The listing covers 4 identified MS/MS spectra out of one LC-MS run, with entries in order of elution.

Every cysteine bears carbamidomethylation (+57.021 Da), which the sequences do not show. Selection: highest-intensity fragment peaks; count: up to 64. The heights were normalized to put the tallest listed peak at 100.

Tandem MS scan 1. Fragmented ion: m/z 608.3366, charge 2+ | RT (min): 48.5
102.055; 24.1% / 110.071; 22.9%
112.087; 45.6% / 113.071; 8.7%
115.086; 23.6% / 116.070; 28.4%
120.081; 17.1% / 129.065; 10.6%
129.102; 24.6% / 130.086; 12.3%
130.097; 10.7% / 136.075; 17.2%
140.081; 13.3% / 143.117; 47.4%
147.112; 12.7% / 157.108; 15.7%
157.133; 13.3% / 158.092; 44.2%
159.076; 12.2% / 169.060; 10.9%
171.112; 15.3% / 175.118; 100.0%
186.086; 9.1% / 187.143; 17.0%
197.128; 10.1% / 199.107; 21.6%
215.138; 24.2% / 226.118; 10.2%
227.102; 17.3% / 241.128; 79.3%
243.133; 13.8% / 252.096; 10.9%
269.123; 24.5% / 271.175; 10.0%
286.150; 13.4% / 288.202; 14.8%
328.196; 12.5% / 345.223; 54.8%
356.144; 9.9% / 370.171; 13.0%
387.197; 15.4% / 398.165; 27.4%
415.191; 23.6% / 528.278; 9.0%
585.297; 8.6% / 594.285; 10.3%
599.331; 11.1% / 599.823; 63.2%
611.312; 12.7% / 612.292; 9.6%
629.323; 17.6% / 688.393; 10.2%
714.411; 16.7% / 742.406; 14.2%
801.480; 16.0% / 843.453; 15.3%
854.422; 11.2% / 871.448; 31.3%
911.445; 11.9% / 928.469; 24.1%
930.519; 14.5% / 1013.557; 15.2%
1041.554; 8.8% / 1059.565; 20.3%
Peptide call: REELTLEGIR, probability 0.99
Identified fragments:
102.055; 24.1% [immonium E] / 110.071; 22.9% [n/a]
112.087; 45.6% [immonium R-NH3] / 113.071; 8.7% [n/a]
115.086; 23.6% [n/a] / 116.070; 28.4% [n/a]
120.081; 17.1% [n/a] / 129.065; 10.6% [n/a]
129.102; 24.6% [n/a] / 130.086; 12.3% [n/a]
130.097; 10.7% [n/a] / 136.075; 17.2% [n/a]
140.081; 13.3% [n/a] / 143.117; 47.4% [internal-GI-CO]
147.112; 12.7% [n/a] / 157.108; 15.7% [y1-H2O+]
157.133; 13.3% [n/a] / 158.092; 44.2% [y1-NH3+]
159.076; 12.2% [n/a] / 169.060; 10.9% [n/a]
171.112; 15.3% [internal-GI] / 175.118; 100.0% [y1+]
186.086; 9.1% [n/a] / 187.143; 17.0% [internal-LT-CO]
197.128; 10.1% [internal-LT-H2O] / 199.107; 21.6% [n/a]
215.138; 24.2% [internal-LT] / 226.118; 10.2% [n/a]
227.102; 17.3% [n/a] / 241.128; 79.3% [n/a]
243.133; 13.8% [internal-EL] / 252.096; 10.9% [n/a]
269.123; 24.5% [b2-NH3+] / 271.175; 10.0% [y2-NH3+]
286.150; 13.4% [b2+] / 288.202; 14.8% [y2+]
328.196; 12.5% [y3-NH3+] / 345.223; 54.8% [y3+]
356.144; 9.9% [n/a] / 370.171; 13.0% [n/a]
387.197; 15.4% [a3+] / 398.165; 27.4% [b3-NH3+]
415.191; 23.6% [b3+] / 528.278; 9.0% [b4+]
585.297; 8.6% [n/a] / 594.285; 10.3% [n/a]
599.331; 11.1% [prec-H2O++] / 599.823; 63.2% [prec-NH3++]
611.312; 12.7% [b5-H2O+] / 612.292; 9.6% [b5-NH3+]
629.323; 17.6% [b5+] / 688.393; 10.2% [y6+]
714.411; 16.7% [a6+] / 742.406; 14.2% [b6+]
801.480; 16.0% [y7+] / 843.453; 15.3% [a7+]
854.422; 11.2% [b7-NH3+] / 871.448; 31.3% [b7+]
911.445; 11.9% [b8-NH3+] / 928.469; 24.1% [b8+]
930.519; 14.5% [y8+] / 1013.557; 15.2% [a9+]
1041.554; 8.8% [b9+] / 1059.565; 20.3% [y9+]

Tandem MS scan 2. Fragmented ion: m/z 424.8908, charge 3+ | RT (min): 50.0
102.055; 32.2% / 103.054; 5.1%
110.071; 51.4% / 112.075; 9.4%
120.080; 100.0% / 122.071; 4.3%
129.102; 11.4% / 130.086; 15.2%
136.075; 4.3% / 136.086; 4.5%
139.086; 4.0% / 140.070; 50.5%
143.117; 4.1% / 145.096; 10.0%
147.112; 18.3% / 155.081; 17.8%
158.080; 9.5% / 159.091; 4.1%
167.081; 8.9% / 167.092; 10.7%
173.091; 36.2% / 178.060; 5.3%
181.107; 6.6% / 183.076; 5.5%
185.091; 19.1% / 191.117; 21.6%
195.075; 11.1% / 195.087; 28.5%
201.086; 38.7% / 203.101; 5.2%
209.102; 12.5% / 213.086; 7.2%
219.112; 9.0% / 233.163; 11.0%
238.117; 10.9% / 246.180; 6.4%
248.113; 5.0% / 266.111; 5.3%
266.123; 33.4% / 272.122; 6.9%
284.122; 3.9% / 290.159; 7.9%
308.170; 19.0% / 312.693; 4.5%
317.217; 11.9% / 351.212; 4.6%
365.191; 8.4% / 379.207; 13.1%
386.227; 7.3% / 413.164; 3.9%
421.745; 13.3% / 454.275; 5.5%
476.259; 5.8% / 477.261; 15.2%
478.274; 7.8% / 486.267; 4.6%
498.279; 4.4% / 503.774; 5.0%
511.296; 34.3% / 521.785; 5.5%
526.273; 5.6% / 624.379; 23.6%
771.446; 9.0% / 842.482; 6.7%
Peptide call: ETAEAFLGHAVK, probability 0.99
Identified fragments:
102.055; 32.2% [a1+] / 103.054; 5.1% [n/a]
110.071; 51.4% [immonium H] / 112.075; 9.4% [n/a]
120.080; 100.0% [immonium F] / 122.071; 4.3% [n/a]
129.102; 11.4% [y1-H2O+] / 130.086; 15.2% [y1-NH3+]
136.075; 4.3% [n/a] / 136.086; 4.5% [n/a]
139.086; 4.0% [n/a] / 140.070; 50.5% [n/a]
143.117; 4.1% [n/a] / 145.096; 10.0% [internal-TA-CO]
147.112; 18.3% [y1+] / 155.081; 17.8% [internal-TA-H2O]
158.080; 9.5% [n/a] / 159.091; 4.1% [n/a]
167.081; 8.9% [n/a] / 167.092; 10.7% [internal-GH-CO]
173.091; 36.2% [internal-TA] / 178.060; 5.3% [n/a]
181.107; 6.6% [internal-HA-CO] / 183.076; 5.5% [internal-AE-H2O]
185.091; 19.1% [n/a] / 191.117; 21.6% [internal-AF-CO]
195.075; 11.1% [n/a] / 195.087; 28.5% [internal-GH]
201.086; 38.7% [internal-AE] / 203.101; 5.2% [a2+]
209.102; 12.5% [internal-HA] / 213.086; 7.2% [b2-H2O+]
219.112; 9.0% [internal-AF] / 233.163; 11.0% [n/a]
238.117; 10.9% [n/a] / 246.180; 6.4% [y2+]
248.113; 5.0% [n/a] / 266.111; 5.3% [n/a]
266.123; 33.4% [internal-GHA] / 272.122; 6.9% [internal-AEA]
284.122; 3.9% [b3-H2O+] / 290.159; 7.9% [n/a]
308.170; 19.0% [internal-LGH] / 312.693; 4.5% [y6++]
317.217; 11.9% [y3+] / 351.212; 4.6% [n/a]
365.191; 8.4% [internal-GHAV] / 379.207; 13.1% [internal-LGHA]
386.227; 7.3% [y7++] / 413.164; 3.9% [b4-H2O+]
421.745; 13.3% [y8++] / 454.275; 5.5% [y4+]
476.259; 5.8% [n/a] / 477.261; 15.2% [y9-H2O++]
478.274; 7.8% [n/a] / 486.267; 4.6% [y9++]
498.279; 4.4% [n/a] / 503.774; 5.0% [n/a]
511.296; 34.3% [y5+] / 521.785; 5.5% [y10++]
526.273; 5.6% [n/a] / 624.379; 23.6% [y6+]
771.446; 9.0% [y7+] / 842.482; 6.7% [y8+]

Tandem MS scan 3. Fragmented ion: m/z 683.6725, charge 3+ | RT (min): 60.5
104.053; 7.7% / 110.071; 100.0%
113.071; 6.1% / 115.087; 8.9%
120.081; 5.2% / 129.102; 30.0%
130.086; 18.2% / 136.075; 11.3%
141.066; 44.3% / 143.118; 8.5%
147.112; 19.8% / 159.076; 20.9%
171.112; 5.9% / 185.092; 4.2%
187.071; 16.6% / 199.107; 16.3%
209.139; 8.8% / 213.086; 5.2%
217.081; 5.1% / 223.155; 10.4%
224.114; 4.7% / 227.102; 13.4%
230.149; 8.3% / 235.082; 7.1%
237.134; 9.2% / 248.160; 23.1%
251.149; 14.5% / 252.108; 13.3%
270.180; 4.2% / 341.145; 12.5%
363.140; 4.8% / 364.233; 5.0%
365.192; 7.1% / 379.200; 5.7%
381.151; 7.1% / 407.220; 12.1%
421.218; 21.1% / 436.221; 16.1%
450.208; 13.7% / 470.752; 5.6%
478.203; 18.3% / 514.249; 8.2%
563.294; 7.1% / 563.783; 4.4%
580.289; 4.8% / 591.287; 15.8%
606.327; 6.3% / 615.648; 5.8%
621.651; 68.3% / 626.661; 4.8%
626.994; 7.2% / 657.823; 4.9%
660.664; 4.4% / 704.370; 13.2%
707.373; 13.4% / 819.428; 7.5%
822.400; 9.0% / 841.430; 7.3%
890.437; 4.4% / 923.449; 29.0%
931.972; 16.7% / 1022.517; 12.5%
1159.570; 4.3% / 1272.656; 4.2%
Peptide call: ADPENHILHVTDTGIGMTK, probability 0.99
Protein: BMA-ENPL-1, isoform b (bma-enpl-1, A0A1P6C609)
Identified fragments:
104.053; 7.7% [immonium M] / 110.071; 100.0% [immonium H]
113.071; 6.1% [n/a] / 115.087; 8.9% [n/a]
120.081; 5.2% [n/a] / 129.102; 30.0% [y1-H2O+]
130.086; 18.2% [y1-NH3+] / 136.075; 11.3% [n/a]
141.066; 44.3% [n/a] / 143.118; 8.5% [internal-GI-CO]
147.112; 19.8% [y1+] / 159.076; 20.9% [a2+]
171.112; 5.9% [internal-GI] / 185.092; 4.2% [internal-DP-CO]
187.071; 16.6% [b2+] / 199.107; 16.3% [internal-PE-CO]
209.139; 8.8% [internal-HV-CO] / 213.086; 5.2% [internal-DP]
217.081; 5.1% [internal-TD] / 223.155; 10.4% [internal-HI-CO]
224.114; 4.7% [internal-NH-CO] / 227.102; 13.4% [internal-PE]
230.149; 8.3% [y2-H2O+] / 235.082; 7.1% [n/a]
237.134; 9.2% [internal-HV] / 248.160; 23.1% [y2+]
251.149; 14.5% [internal-HI] / 252.108; 13.3% [internal-NH]
270.180; 4.2% [n/a] / 341.145; 12.5% [internal-PEN]
363.140; 4.8% [internal-ENH-H2O] / 364.233; 5.0% [internal-HIL]
365.192; 7.1% [internal-NHI] / 379.200; 5.7% [y3+]
381.151; 7.1% [internal-ENH] / 407.220; 12.1% [n/a]
421.218; 21.1% [n/a] / 436.221; 16.1% [y4+]
450.208; 13.7% [n/a] / 470.752; 5.6% [n/a]
478.203; 18.3% [internal-PENH] / 514.249; 8.2% [b9++]
563.294; 7.1% [n/a] / 563.783; 4.4% [b10++]
580.289; 4.8% [y11++] / 591.287; 15.8% [internal-PENHI]
606.327; 6.3% [y6+] / 615.648; 5.8% [n/a]
621.651; 68.3% [y17+++] / 626.661; 4.8% [n/a]
626.994; 7.2% [n/a] / 657.823; 4.9% [n/a]
660.664; 4.4% [n/a] / 704.370; 13.2% [internal-PENHIL]
707.373; 13.4% [y7+] / 819.428; 7.5% [n/a]
822.400; 9.0% [y8+] / 841.430; 7.3% [n/a]
890.437; 4.4% [b8+] / 923.449; 29.0% [y9+]
931.972; 16.7% [y17++] / 1022.517; 12.5% [y10+]
1159.570; 4.3% [y11+] / 1272.656; 4.2% [y12+]

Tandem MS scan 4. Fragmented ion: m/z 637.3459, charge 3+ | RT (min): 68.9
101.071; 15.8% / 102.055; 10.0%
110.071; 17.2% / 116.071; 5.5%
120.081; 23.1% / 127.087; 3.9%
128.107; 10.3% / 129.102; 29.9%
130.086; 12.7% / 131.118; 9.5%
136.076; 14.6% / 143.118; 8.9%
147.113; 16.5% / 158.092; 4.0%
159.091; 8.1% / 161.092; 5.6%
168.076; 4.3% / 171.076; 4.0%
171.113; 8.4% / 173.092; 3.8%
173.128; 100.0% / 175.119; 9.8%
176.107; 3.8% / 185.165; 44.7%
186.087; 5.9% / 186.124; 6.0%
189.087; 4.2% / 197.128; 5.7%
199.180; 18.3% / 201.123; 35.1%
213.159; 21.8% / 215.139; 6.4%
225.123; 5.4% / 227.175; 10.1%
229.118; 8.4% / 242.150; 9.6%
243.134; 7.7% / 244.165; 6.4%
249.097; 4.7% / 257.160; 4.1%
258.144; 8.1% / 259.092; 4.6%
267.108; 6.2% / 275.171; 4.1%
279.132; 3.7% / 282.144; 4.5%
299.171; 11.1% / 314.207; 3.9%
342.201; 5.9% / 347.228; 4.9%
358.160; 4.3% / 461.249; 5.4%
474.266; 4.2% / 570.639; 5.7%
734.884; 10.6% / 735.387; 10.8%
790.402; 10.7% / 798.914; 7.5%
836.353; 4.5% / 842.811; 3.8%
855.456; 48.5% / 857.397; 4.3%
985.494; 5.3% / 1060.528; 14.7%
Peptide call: TVLQGLEALKDEHESIK, probability 0.90
Identified fragments:
101.071; 15.8% [immonium Q] / 102.055; 10.0% [immonium E]
110.071; 17.2% [immonium H] / 116.071; 5.5% [n/a]
120.081; 23.1% [n/a] / 127.087; 3.9% [n/a]
128.107; 10.3% [n/a] / 129.102; 29.9% [y1-H2O+]
130.086; 12.7% [y1-NH3+] / 131.118; 9.5% [n/a]
136.076; 14.6% [n/a] / 143.118; 8.9% [n/a]
147.113; 16.5% [y1+] / 158.092; 4.0% [n/a]
159.091; 8.1% [n/a] / 161.092; 5.6% [n/a]
168.076; 4.3% [n/a] / 171.076; 4.0% [n/a]
171.113; 8.4% [n/a] / 173.092; 3.8% [n/a]
173.128; 100.0% [a2+] / 175.119; 9.8% [n/a]
176.107; 3.8% [n/a] / 185.165; 44.7% [n/a]
186.087; 5.9% [n/a] / 186.124; 6.0% [n/a]
189.087; 4.2% [n/a] / 197.128; 5.7% [n/a]
199.180; 18.3% [n/a] / 201.123; 35.1% [b2+]
213.159; 21.8% [n/a] / 215.139; 6.4% [n/a]
225.123; 5.4% [n/a] / 227.175; 10.1% [n/a]
229.118; 8.4% [n/a] / 242.150; 9.6% [n/a]
243.134; 7.7% [n/a] / 244.165; 6.4% [n/a]
249.097; 4.7% [n/a] / 257.160; 4.1% [n/a]
258.144; 8.1% [n/a] / 259.092; 4.6% [n/a]
267.108; 6.2% [n/a] / 275.171; 4.1% [n/a]
279.132; 3.7% [n/a] / 282.144; 4.5% [n/a]
299.171; 11.1% [internal-LQG] / 314.207; 3.9% [b3+]
342.201; 5.9% [n/a] / 347.228; 4.9% [y3+]
358.160; 4.3% [n/a] / 461.249; 5.4% [n/a]
474.266; 4.2% [n/a] / 570.639; 5.7% [y15+++]
734.884; 10.6% [y13++] / 735.387; 10.8% [y13++ M+1]
790.402; 10.7% [y14-NH3++] / 798.914; 7.5% [y14++]
836.353; 4.5% [n/a] / 842.811; 3.8% [n/a]
855.456; 48.5% [y15++] / 857.397; 4.3% [y7+]
985.494; 5.3% [y8+] / 1060.528; 14.7% [n/a]

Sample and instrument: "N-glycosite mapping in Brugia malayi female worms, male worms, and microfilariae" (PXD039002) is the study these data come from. The sample was obtained from Brugia malayi. Sample details: material: microfilariae; time: microfilariae; treatment: PNGase F deglycosylation in 18O water; extract: total tryptic peptides (no enrichment). Digestion was done with trypsin. Run on Q Exactive, fragmented with HCD.